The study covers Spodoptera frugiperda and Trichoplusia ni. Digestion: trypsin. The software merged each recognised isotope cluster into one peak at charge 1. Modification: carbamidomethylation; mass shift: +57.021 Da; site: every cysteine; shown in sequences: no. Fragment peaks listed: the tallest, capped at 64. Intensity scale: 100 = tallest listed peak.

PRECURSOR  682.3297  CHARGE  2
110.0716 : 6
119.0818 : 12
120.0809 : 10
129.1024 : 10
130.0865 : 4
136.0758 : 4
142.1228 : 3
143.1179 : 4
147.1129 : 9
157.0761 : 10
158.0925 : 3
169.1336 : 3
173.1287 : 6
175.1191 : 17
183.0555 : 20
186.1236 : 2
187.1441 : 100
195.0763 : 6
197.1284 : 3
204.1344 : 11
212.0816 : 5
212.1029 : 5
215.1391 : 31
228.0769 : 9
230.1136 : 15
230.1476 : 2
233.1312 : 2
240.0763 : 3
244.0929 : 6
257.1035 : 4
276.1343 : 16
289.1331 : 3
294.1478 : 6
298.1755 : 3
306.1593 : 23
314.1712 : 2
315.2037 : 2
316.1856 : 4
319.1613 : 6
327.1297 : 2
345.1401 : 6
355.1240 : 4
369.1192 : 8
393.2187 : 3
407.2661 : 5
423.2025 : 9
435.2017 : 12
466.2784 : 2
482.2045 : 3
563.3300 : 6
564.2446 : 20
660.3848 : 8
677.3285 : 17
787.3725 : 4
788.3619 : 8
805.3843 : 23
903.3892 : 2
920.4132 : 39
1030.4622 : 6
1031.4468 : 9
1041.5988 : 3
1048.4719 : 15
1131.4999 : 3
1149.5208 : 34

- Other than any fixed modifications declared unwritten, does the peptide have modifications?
  The answer is no.

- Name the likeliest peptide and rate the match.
  TLTQDQIEEMR
ID confidence: 99%

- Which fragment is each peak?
  175.1191 y1; 306.1593 y2; 435.2017 y3; 564.2446 y4; 677.3285 y5; 805.3843 y6; 920.4132 y7; 1048.4719 y8; 1149.5208 y9; 215.1391 b2; 316.1856 b3; 158.0925 y1-NH3; 289.1331 y2-NH3; 787.3725 y6-H2O; 788.3619 y6-NH3; 903.3892 y7-NH3; 1030.4622 y8-H2O; 1031.4468 y8-NH3; 1131.4999 y9-H2O; 197.1284 b2-H2O; 298.1755 b3-H2O; 187.1441 a2; 212.1029 internal TQ-H2O; 230.1136 internal TQ; 244.0929 internal QD; 327.1297 internal TQD-H2O; 345.1401 internal TQD

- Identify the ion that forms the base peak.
  m/z 187.1441 is assigned as a2, that is, the first 2 residues (TL), charge 1+, minus CO.

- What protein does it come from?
  CCAAT/enhancer-binding protein zeta (LOC118276809, A0A9R0DFY7, Spodoptera frugiperda), residues 63 to 73; it is shared, with other genes numbering 1.

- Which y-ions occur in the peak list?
  y1, y2, y3, y4, y5, y6, y7, y8 and y9.

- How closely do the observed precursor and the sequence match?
  Calculated m/z: 682.3297; error: -0.1 ppm.